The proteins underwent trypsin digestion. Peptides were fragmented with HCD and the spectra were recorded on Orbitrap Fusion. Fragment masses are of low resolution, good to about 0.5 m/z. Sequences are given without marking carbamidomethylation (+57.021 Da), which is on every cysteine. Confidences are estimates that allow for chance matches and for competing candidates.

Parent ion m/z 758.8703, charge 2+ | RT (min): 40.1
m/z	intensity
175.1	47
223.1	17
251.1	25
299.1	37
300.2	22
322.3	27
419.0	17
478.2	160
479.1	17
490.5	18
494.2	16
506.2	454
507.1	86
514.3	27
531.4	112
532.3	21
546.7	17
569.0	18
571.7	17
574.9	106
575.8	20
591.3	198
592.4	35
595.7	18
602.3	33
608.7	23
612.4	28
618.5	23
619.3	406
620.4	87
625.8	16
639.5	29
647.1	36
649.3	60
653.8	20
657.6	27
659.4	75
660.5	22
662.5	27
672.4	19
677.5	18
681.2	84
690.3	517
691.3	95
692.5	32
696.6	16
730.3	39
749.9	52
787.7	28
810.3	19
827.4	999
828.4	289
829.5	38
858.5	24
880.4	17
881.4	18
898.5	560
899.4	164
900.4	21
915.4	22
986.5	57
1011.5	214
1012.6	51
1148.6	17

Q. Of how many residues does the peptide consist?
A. 14 residues in total.

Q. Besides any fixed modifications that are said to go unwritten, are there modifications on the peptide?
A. Yes, the peptide bears cyclisation to pyroglutamate on the N-terminus.

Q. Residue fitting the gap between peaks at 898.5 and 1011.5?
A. A difference of 113.0 is observed; it matches leucine or isoleucine (L/I), residue mass 113.1.

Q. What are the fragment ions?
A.
mz,ion
175.1,y1+ +R
531.4,y4+ +PMQ
659.4,y6+ +GA
730.3,y7+ +A
827.4,y8+ +P
898.5,y9+ +A
1011.5,y10+ +L
574.9,y11++ +H
639.5,y12++ +E
506.2,b4+
619.3,b5+ +L
690.3,b6+ +A
858.5,b8+ +PA
915.4,b9+ +G
986.5,b10+ +A
514.3,y4-NH3+
223.1,b2-NH3+
478.2,a4+
591.3,a5+
662.5,a6+
749.9,precursor-H2O++
507.1,b4+ M+1
532.3,y4+ M+1
620.4,b5+ M+1
660.5,y6+ M+1
691.3,b6+ M+1
828.4,y8+ M+1
899.4,y9+ M+1
1012.6,y10+ M+1

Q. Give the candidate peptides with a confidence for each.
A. (-17.03)-QQEHLAPAGAPMQR
Confidence: confident

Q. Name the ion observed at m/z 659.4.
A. The ion observed at m/z 659.4 is y6+. It represents the last 6 residues (GAPMQR), charge 1+.